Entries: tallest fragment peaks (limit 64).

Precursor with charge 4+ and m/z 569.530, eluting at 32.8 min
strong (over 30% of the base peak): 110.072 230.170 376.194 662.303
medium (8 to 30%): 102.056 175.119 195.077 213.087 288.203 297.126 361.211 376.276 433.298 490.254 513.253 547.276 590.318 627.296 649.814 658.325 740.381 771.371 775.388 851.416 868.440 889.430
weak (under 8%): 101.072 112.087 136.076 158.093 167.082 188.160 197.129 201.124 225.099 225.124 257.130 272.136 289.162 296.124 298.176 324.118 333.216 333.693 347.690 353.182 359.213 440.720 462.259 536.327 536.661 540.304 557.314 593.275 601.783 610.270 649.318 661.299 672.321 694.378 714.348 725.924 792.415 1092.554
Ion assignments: 175.12 y1 +R; 289.16 y2 +N; 376.19 y3 +S; 513.25 y4 +H; 257.13 y4++; 627.30 y5 +N; 740.38 y6 +L; 868.44 y7 +Q; 361.21 b1 +[TMT6plex]-M; 490.25 b2 +E; 547.28 b3 +G; 662.30 b4 +D; 775.39 b5 +L; 889.43 b6 +N; 158.09 y1-NH3; 272.14 y2-NH3; 610.27 y5-NH3; 851.42 y7-NH3; 1092.55 y9-H2O; 333.22 a1; 462.26 a2; 225.10 int HS; 101.07 imm Q; 102.06 imm E; 110.07 imm H; 112.09 imm R-NH3; 230.17 tag ion
Best match: [TMT6plex]-MEGDLNEM[Oxidation]EIQLNHSNR
Confidence in the match: 0.90
Theoretical neutral mass: 2274.0572 Da
Share of listed intensity explained: 65%
Bond coverage: 13 of 16
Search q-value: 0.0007
Measured neutral mass: 2274.091 Da

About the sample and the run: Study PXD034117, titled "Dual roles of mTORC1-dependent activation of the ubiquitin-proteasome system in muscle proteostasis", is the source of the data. Species of origin: Mus musculus. Sample details: material: skeletal muscle. Protease for the digest: trypsin. Spectra from Q Exactive HF.